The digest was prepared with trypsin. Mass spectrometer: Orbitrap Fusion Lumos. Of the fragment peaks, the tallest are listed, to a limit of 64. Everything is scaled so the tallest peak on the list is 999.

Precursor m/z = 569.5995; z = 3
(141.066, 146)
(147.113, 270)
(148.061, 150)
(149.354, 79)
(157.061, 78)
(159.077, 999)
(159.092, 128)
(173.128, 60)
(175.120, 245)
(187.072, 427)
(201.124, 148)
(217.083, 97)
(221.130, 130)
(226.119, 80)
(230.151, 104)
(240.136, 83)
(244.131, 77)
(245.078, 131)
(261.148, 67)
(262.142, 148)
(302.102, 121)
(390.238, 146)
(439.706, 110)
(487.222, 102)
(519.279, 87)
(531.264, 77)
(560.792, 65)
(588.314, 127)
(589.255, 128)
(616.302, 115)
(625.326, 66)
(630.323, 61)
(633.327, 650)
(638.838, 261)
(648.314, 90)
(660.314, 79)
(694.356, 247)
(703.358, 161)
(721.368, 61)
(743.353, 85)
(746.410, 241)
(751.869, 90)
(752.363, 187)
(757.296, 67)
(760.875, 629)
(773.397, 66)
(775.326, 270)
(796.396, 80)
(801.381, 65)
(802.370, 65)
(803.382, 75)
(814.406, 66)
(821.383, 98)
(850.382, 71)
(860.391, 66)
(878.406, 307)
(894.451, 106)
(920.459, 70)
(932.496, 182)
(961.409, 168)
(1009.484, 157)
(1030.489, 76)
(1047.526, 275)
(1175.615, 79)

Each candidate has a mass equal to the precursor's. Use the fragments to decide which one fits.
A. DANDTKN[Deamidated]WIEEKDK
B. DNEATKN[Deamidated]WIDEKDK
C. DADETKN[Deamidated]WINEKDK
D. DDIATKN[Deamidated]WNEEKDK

Option: C; peptide: DADETKN[Deamidated]WINEKDK. The b and y ions that match come to 8 for A, 5 for B, 17 for C and 6 for D.

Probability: 99%
Annotated peaks: 159.077 -> a2; 633.327 -> y5; 760.875 -> y12^2; 187.072 -> b2; 1047.526 -> y8; 775.326 -> b7; 147.113 -> y1; 638.838 -> y10^2; 694.356 -> y11-H2O^2; 746.410 -> y6; 752.363 -> y12-NH3^2; 932.496 -> y7; 961.409 -> b8; 703.358 -> y11^2; 262.142 -> y2; 390.238 -> y3; 245.078 -> internal-DE; 159.092 -> imm(W); 588.314 -> y9^2; 302.102 -> b3; 616.302 -> y5-NH3; 230.151 -> internal-TK; 487.222 -> internal-NEKD; 217.083 -> internal-DE-CO; 751.869 -> y12-H2O^2; 519.279 -> y4; 796.396 -> y13^2; 1175.615 -> y9; 244.131 -> y2-H2O; 531.264 -> y13^3; 1030.489 -> y8-NH3; 757.296 -> b7-H2O; 630.323 -> y10-NH3^2